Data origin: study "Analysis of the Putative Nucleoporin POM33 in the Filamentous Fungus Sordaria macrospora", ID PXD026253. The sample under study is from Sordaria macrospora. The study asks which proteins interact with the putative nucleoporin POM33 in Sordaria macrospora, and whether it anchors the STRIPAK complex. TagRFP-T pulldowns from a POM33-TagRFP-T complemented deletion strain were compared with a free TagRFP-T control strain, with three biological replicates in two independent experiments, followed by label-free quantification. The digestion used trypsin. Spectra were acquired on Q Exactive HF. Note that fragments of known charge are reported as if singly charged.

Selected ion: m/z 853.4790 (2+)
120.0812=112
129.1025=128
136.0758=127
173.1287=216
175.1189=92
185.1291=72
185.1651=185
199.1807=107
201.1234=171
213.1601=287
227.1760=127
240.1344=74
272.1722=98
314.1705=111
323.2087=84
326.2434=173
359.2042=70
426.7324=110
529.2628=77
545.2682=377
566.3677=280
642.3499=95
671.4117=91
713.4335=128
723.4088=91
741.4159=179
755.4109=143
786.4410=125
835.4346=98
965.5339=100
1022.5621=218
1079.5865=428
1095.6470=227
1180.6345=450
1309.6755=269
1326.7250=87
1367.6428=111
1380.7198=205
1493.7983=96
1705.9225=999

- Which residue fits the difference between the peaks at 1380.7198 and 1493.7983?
  The residue matching the gap of 113.0785 is leucine or isoleucine (L/I), residue mass 113.0841.

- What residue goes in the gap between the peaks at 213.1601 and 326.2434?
  The match is leucine or isoleucine (L/I): gap 113.0833, residue mass 113.0841.

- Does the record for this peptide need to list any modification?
  No, nothing to report.

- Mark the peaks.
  {"1180.6345": "y12", "1079.5865": "y11", "545.2682": "y5", "213.1601": "b2", "1309.6755": "y13", "1022.5621": "y10", "1380.7198": "y14", "185.1651": "a2", "741.4159": "b8", "326.2434": "b3", "755.4109": "y7", "314.1705": "int. LAE", "426.7324": "y8^2", "965.5339": "y9", "835.4346": "y8-NH3", "1493.7983": "y15", "175.1189": "y1", "723.4088": "b8-H2O", "185.1291": "int. LA"}

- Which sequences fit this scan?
  LVLAETGGLPPLPSGER, high, 99%

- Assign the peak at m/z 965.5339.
  The peak at m/z 965.5339 is the ion y9, which here means the last 9 residues (LPPLPSGER), charge 1+.

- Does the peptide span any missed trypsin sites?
  None were missed.

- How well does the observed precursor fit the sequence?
  Error in ppm: +1.4 (calculated m/z 853.4778).

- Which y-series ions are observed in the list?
  y1, y5, y7, y8, y9, y10, y11, y12, y13, y14 and y15.